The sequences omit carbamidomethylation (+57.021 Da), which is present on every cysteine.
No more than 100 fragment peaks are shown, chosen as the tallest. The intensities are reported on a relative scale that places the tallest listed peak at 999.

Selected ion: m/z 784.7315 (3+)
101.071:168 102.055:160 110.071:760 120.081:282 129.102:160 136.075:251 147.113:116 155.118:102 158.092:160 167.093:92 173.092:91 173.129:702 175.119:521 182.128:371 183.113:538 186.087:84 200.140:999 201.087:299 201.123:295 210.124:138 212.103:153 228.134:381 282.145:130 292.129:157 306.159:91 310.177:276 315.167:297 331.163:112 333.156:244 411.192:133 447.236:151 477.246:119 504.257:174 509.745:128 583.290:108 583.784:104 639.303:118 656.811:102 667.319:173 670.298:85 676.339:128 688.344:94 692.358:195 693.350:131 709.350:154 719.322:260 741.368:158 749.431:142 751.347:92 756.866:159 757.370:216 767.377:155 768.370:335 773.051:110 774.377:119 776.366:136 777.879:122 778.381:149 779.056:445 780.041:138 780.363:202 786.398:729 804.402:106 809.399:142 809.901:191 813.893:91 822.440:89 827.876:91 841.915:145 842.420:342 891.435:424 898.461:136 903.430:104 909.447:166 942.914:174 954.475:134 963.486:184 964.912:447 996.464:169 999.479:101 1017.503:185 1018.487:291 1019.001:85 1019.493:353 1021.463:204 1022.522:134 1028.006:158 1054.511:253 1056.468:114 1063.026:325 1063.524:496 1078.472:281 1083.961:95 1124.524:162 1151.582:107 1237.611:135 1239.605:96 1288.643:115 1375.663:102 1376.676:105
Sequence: QVAEELGIHSHELELYGHYK
Conf.: highly likely
Runners-up: none close
Calculated monoisotopic mass: 2351.1546 Da | Error: +7.7 ppm | Share of listed intensity explained: 42%
Peak labels: 200.140: a2 | 110.071: imm. H | 1063.524: y18 2+ iso1 | 779.056: parent-NH3 3+ | 891.435: y7-H2O | 228.134: b2 | 1063.026: y18 2+ | 1018.487: y17-H2O 2+ | 310.177: y2 | 1054.511: y18-NH3 2+ | 136.075: imm. Y | 757.370: y12 2+ iso1 | 504.257: y4 | 667.319: y5 | 101.071: a1 | 909.447: y7 | 102.055: imm. E | 129.102: y1-H2O | 756.866: y12 2+ | 709.350: b7-H2O | 447.236: y3 | 778.381: b14-NH3 2+ | 841.915: y14 2+ | 210.124: b2-H2O | 898.461: y15 2+ | 1022.522: y8 | 954.475: y16-NH3 2+ | 411.192: b4-NH3 | 282.145: b3-NH3 | 777.879: b14-H2O 2+ | 147.113: y1 | 1288.643: y10 | 1151.582: y9 | 804.402: y13-H2O 2+ | 1376.676: y11 iso1 | 1375.663: y11 | 656.811: b12-H2O 2+ | 688.344: y11 2+ | 822.440: b8-H2O | 1019.001: y17-NH3 2+

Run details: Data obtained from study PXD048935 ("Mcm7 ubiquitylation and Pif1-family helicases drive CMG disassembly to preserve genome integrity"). Derived from Saccharomyces cerevisiae. Conditions of this sample: strain: W303 background; material: cell extract immunoprecipitate; time: mid S-phase; extract: IgG immunoprecipitation, gel lane cut into 40 slices. The protease here was trypsin. The spectra were recorded on Orbitrap Exploris 480.